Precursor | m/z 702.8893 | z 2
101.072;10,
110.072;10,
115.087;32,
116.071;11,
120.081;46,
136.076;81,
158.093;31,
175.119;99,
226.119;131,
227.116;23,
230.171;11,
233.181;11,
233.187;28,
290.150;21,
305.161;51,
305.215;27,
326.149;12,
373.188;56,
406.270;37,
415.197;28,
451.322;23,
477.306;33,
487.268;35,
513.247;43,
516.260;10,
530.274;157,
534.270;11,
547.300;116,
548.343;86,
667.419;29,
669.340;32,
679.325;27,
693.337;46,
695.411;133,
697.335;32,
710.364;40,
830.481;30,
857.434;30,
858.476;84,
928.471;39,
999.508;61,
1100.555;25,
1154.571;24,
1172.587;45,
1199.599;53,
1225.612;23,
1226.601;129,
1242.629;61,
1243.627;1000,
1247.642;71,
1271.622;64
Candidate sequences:
- (+304.21)-TAAFYPQFR [99%]
Modifications: a TMTpro tag on the N-terminus | Molecular formula: C61[13C]7H98N14[15N]2O16 | Theoretical neutral mass: 1403.7522 Da | Precursor neutral mass: 1403.764 Da | Order taken from the database: P6-F8
Matched peaks: 530.27 y4-NH3 | 695.41 b4 | 547.30 y4 | 175.12 y1 | 548.34 b3 | 858.48 b5 | 136.08 Imm-Y | 999.51 y8 | 373.19 int. PQF | 305.16 y2-NH3 | 120.08 Imm-F | 693.34 y5-NH3 | 710.36 y5 | 928.47 y7 | 406.27 b1 | 477.31 b2 | 158.09 y1-NH3 | 830.48 a5 | 857.43 y6 | 305.22 whole tag | 290.15 int. AAF | 101.07 Imm-Q

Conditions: Taxon: Mus musculus. The study examines how protein solubility (the insoluble proteome) changes in mouse white adipose tissue with aging. Soluble and insoluble tissue fractions were labeled with 18-plex TMT, pooled into one mix, and analyzed as a series of basic pH reverse phase fractions. Sample conditions: run type: fraction series; material: white adipose tissue; fraction: basic pH reverse phase fraction 40. The proteins were cleaved with trypsin. Fragmentation by HCD; spectra measured on Q Exactive HF.